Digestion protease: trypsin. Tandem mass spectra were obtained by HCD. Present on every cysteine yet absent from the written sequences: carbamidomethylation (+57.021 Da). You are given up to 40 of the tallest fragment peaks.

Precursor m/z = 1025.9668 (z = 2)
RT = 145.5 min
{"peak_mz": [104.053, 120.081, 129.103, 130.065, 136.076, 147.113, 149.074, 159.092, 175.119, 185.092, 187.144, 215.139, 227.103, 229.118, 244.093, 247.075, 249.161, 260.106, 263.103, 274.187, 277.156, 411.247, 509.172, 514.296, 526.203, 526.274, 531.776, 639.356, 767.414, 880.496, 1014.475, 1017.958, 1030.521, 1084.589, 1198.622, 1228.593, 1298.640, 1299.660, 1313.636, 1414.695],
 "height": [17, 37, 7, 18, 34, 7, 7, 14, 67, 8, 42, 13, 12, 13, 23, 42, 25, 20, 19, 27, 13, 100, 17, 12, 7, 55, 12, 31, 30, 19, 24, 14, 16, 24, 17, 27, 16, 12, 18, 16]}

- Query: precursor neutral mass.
  Taking the proton mass 1.00728 off the m/z and then multiplying by 2 gives 2049.919 Da.

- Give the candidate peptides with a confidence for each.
  #1 MDFDQTDNGFLQLN(+0.98)HVR (firm)

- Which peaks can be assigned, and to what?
  104.053 (immonium M), 120.081 (immonium F), 175.119 (y(1)), 229.118 (int(LN(+0.98))), 244.093 (int(DQ)), 247.075 (b(2)), 263.103 (int(DF)), 274.187 (y(2)), 411.247 (y(3)), 509.172 (b(4)), 514.296 (y(8)^2), 526.274 (y(4)), 639.356 (y(5)), 767.414 (y(6)), 880.496 (y(7)), 1084.589 (y(9)), 1198.622 (y(10)), 1313.636 (y(11)), 1414.695 (y(12))

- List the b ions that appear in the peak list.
  b2 and b4.

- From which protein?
  Peroxisomal acyl-coenzyme A oxidase 2 (ACOX2, Q99424), residues 245 to 261.

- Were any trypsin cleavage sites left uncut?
  No, none.

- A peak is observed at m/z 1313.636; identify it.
  m/z 1313.636 represents y(11), namely the last 11 residues (DNGFLQLNHVR), charge 1+.